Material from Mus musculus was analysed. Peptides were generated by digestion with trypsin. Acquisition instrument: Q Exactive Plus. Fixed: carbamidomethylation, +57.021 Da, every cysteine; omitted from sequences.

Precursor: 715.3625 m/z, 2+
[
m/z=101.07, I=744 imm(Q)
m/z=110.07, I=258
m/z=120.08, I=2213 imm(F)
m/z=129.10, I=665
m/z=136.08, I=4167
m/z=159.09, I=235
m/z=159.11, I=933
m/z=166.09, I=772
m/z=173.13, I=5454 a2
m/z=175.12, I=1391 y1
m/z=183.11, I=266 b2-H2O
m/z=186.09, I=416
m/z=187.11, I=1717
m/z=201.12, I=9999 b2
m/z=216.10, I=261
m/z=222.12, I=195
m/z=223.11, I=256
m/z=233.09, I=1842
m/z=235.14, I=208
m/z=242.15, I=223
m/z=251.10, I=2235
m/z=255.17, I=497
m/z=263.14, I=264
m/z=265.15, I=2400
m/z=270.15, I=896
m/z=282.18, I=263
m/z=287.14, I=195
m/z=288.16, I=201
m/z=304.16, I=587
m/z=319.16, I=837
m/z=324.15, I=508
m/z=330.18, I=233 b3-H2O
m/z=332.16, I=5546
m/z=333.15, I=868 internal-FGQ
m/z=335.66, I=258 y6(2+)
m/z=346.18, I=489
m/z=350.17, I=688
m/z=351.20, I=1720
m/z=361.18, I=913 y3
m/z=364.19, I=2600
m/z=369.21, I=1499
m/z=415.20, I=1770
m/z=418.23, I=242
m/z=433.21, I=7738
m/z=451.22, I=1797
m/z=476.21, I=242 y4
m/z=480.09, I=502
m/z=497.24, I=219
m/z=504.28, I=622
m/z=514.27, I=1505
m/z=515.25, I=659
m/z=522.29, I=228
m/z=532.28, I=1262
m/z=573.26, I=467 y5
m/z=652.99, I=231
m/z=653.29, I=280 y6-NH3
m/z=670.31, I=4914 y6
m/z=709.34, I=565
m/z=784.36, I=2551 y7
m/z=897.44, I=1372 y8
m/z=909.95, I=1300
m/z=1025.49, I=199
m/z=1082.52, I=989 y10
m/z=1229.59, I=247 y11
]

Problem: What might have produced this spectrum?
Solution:
#1 SLFGQLNPPDADR [probable]